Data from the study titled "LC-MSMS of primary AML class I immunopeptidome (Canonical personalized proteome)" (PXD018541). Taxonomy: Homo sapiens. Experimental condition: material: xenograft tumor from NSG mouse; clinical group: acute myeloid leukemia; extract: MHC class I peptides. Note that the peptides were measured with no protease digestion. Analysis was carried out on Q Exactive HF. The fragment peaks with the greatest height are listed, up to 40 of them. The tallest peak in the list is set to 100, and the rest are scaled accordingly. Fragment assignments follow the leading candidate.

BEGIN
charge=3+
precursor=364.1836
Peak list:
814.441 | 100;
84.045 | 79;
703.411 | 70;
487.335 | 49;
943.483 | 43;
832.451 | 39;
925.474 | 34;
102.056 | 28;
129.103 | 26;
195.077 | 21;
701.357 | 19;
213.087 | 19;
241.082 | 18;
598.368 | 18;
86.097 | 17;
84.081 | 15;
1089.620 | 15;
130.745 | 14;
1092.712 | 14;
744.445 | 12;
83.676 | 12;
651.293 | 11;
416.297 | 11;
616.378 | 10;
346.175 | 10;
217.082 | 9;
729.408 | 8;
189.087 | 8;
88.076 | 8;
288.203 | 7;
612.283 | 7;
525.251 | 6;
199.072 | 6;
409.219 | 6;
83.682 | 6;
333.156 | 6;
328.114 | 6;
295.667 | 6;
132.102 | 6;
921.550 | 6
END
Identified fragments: 132.102: y1, 288.203: y2, 416.297: y3, 487.335: y4, 616.378: y5, 703.411: y6, 832.451: y7, 598.368: y5-H2O, 814.441: y7-H2O, 943.483: y8-H2O, 241.082: b2-H2O, 102.056: a1, 189.087: int. ES-CO, 199.072: int. ES-H2O, 217.082: int. ES, 84.045: imm(E-H2O), 84.081: imm(K-NH3), 86.097: imm(L/I)
Candidate: EEESEAKRL
Estimated probability: 0.90
Competing matches: EESEEAKRL (prob. 0.10)
The fragments do not clearly separate these candidates.
Modifications: none | Molecular formula: C44H75N13O19 | Calculated monoisotopic mass: 1089.5302 Da | Bond coverage: 7 of 8 | From protein: Pescadillo homolog (PES1, O00541) | Position in protein: 527-535 | Species: Homo sapiens | Neutral mass: 1089.529 Da | Order not shown by the fragments: none